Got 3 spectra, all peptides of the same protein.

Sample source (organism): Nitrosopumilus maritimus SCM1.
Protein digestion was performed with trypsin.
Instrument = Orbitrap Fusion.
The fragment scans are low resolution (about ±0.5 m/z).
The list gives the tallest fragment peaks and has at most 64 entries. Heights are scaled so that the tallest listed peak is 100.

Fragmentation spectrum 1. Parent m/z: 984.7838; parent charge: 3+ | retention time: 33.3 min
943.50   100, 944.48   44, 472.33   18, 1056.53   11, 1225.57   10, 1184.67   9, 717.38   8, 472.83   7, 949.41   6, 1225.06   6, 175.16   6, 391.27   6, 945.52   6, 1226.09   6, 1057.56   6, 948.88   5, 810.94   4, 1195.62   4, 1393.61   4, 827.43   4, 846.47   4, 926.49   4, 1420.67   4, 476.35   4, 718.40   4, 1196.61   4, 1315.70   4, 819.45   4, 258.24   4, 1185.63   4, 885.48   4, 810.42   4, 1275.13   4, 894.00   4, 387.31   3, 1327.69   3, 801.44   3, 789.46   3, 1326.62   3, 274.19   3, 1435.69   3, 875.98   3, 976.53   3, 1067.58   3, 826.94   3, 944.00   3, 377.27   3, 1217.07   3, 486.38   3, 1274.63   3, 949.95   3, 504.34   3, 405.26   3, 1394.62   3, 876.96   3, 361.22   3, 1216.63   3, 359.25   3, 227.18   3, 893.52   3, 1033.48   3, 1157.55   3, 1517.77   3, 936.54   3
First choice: IGSFVTDENGHFMTTMQIPENQNADR
Estimated probability: 0.99
Could also be: none found
Marked peaks: y1 175.16, b3 258.24, y6^2 359.25, y3 361.22, a4 377.27, b4-18 387.31, b4 405.26, y8^2 472.33, a5 476.35, b5-18 486.38, b5 504.34, y6 717.38, b15^2 819.45, y7 846.47, b16-18^2 875.98, y8-17 926.49, y8 943.50, b17^2 948.88, y9 1056.53, y9+i 1057.56, b11 1157.55, y10 1184.67, y10+i 1185.63, y21^2 1225.06, y22^2 1274.63, y11 1315.70, b13 1435.69, y13 1517.77

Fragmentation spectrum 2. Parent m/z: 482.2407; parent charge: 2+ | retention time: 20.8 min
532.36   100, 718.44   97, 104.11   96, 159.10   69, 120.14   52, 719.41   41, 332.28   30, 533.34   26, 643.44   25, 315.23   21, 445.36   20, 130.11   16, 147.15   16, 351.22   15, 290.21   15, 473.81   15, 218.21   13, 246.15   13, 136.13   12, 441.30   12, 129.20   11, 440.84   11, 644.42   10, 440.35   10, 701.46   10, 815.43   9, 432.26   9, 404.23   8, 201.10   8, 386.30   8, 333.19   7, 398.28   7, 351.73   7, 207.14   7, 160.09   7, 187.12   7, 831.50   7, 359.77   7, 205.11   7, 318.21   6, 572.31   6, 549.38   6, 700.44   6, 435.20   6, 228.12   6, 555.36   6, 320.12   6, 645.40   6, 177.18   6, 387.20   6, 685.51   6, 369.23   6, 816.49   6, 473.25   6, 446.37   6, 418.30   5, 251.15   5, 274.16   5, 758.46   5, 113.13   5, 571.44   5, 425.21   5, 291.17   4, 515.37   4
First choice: GGMWSINAK
Estimated probability: 0.99
Could also be: none found
Marked peaks: imm. M 104.11, y1-18 129.20, y1-17 130.11, y1 147.15, imm. W 159.10, y2-17 201.10, y2 218.21, b3-18 228.12, b3 246.15, y3-17 315.23, y3 332.28, y6^2 359.77, a4 404.23, b4 432.26, y4 445.36, y4+i 446.37, p-18^2 473.25, y5-17 515.37, y5 532.36, y5+i 533.34, y6-18 700.44, y6-17 701.46, y6 718.44, y6+i 719.41, y7-18 831.50

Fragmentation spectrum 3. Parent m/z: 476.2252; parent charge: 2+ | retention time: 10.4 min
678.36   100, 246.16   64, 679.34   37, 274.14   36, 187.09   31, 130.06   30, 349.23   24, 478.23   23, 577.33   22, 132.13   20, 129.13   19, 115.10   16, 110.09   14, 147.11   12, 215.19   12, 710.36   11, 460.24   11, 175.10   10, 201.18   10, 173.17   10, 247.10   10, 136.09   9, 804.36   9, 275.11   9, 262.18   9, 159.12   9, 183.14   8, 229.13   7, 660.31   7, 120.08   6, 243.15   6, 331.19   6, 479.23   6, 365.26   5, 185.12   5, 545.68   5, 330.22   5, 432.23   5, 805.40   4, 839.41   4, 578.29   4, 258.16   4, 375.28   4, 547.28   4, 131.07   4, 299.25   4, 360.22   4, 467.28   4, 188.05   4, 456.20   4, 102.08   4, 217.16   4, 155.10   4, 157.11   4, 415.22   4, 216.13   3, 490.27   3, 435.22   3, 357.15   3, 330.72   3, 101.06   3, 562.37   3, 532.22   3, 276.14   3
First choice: SWTVESDK
Estimated probability: 0.99
Could also be: none found
Marked peaks: y1-18 129.13, y1-17 130.06, y1 147.11, imm. W 159.12, a2 246.16, y2 262.18, b2 274.14, y3-18 331.19, y3 349.23, b3-18 357.15, b3 375.28, b4-18 456.20, y4-18 460.24, p-18^2 467.28, y4 478.23, y4+i 479.23, y5 577.33, y5+i 578.29, y6-18 660.31, y6 678.36, y6+i 679.34, b7 805.40

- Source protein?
  Biofilm-associated protein (Nmar_1399, A9A3N3).

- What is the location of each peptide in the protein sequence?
  IGSFVTDENGHFMTTMQIPENQNADR (208-233), SWTVESDK (349-356), GGMWSINAK (608-616).

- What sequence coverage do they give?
  Coverage by residue: 43 of 722 (6%).